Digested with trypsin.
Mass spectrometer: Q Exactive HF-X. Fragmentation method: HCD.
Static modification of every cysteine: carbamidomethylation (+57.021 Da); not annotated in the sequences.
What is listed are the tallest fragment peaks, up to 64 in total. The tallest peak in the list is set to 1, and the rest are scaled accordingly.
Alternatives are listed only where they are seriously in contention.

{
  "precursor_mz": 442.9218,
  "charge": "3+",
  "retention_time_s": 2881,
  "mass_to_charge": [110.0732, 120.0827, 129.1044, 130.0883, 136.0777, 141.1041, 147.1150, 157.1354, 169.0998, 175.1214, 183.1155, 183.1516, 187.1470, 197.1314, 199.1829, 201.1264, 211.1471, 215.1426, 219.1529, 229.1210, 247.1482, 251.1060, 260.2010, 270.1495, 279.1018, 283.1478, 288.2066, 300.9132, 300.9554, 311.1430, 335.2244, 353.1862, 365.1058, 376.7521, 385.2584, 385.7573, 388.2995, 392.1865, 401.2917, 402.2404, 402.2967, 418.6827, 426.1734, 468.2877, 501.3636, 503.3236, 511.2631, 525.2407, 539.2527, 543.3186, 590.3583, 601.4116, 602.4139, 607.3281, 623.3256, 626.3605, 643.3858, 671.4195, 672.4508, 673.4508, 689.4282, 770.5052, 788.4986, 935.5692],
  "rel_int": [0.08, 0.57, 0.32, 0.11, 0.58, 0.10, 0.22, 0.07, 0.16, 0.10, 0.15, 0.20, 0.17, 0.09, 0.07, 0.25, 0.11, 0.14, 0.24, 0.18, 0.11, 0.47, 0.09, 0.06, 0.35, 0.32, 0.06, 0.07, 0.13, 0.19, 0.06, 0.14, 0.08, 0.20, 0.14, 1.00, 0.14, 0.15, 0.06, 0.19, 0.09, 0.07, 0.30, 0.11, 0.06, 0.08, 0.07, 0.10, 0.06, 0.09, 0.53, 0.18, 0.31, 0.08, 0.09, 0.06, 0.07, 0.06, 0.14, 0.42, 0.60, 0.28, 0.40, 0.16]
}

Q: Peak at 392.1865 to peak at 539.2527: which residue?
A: gap=147.0662; residue=phenylalanine (F); residue mass=147.0684

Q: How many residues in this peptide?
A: Residue count: 11.

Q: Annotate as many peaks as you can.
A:
m/z 689.4282: y6
m/z 136.0777: Imm-Y
m/z 120.0827: Imm-F
m/z 590.3583: y5
m/z 788.4986: y7
m/z 129.1044: y1-H2O
m/z 426.1734: int. DYF
m/z 201.1264: a2
m/z 147.1150: y1
m/z 229.1210: b2
m/z 935.5692: y8
m/z 392.1865: b3
m/z 388.2995: y3
m/z 468.2877: y8(2+)
m/z 130.0883: y1-NH3
m/z 525.2407: int. DYFV
m/z 260.2010: y2
m/z 503.3236: y4
m/z 511.2631: a4
m/z 671.4195: y6-H2O
m/z 539.2527: b4

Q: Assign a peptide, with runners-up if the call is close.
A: IDYFVVSDKLK (prob. 99%)